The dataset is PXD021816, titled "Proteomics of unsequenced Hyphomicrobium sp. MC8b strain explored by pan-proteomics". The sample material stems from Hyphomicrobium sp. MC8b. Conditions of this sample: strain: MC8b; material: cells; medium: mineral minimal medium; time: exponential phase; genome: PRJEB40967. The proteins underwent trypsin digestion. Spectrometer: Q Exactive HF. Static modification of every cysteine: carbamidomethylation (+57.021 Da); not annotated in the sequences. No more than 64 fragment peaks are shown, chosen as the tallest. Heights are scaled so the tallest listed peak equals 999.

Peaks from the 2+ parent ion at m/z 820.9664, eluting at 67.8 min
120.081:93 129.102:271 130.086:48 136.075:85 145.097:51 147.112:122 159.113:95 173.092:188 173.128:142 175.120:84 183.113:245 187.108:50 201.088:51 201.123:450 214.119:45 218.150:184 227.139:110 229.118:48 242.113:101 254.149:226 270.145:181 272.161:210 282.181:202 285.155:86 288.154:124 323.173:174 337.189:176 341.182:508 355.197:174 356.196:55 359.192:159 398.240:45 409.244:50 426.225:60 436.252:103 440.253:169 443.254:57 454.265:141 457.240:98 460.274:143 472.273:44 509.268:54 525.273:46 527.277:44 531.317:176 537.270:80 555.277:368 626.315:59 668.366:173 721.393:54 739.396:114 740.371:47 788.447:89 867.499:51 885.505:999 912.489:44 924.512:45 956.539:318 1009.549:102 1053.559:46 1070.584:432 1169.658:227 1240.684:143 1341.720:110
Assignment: ISVTAVNAPGSLAEIAK (99%)
Modified residues: none | Formula: C72H125N19O24 | Calculated mass: 1639.9145 Da | Precursor error: +2.3 ppm | Intensity explained: 75% | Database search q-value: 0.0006 | Neutral mass: 1639.918 Da | Order taken from the database: I1-S2, G10-L12, E14-I15
Peaks accounted for: 885.505: y9, 201.123: b2, 1070.584: y11, 555.277: internal PGSLAE, 956.539: y10, 129.102: y1-H2O, 183.113: b2-H2O, 1169.658: y12, 254.149: internal VTA-H2O, 272.161: internal VTA, 282.181: b3-H2O, 173.092: internal TA, 218.150: y2, 270.145: internal SVT-H2O, 531.317: y5, 355.197: internal PGSL, 668.366: b7-NH3, 359.192: internal SVTA, 1240.684: y13, 460.274: y4, 173.128: a2, 454.265: b5-H2O, 288.154: internal SVT, 147.112: y1, 739.396: b8-NH3, 1341.720: y14, 242.113: internal PGS, 159.113: internal SV-CO, 788.447: y8, 285.155: internal AVN, 443.254: y9(2+), 201.088: internal AE, 145.097: internal TA-CO, 867.499: y9-H2O, 187.108: internal SV, 130.086: y1-NH3, 1053.559: y11-NH3, 214.119: internal VN, 472.273: b5, 527.277: y11-NH3(2+)